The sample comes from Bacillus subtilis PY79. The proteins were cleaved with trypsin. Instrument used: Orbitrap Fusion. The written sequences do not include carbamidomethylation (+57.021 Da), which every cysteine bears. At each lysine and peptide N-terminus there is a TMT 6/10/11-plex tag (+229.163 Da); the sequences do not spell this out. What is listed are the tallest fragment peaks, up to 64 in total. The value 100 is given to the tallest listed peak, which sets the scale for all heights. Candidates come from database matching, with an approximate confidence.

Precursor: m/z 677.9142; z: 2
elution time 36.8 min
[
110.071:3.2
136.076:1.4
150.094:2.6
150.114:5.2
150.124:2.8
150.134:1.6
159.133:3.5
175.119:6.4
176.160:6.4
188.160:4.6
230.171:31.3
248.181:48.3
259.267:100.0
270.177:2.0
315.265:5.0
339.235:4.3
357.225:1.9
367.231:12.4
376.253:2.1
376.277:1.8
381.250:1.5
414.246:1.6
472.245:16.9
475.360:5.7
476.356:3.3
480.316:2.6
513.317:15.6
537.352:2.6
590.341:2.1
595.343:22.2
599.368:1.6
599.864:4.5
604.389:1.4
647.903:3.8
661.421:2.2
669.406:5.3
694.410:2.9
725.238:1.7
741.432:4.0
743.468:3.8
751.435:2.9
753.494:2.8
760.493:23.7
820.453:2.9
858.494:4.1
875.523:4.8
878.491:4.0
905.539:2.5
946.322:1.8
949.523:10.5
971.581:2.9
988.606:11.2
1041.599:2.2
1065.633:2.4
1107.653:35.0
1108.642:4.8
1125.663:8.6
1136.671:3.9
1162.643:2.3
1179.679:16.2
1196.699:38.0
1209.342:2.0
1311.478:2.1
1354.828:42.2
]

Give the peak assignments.
mz,ion
376.277,y1 +K
661.421,y3 +RE
760.493,y4 +V
875.523,y5 +D
988.606,y6 +I
367.231,b1 +H
480.316,b2 +I
595.343,b3 +D
694.410,b4 +V
743.468,y4-17
858.494,y5-17
971.581,y6-17
339.235,a1
669.406,precursor-17^2
1354.828,precursor
110.071,H immonium
230.171,cleaved tag

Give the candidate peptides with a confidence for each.
HIDVREK
P(correct): 98%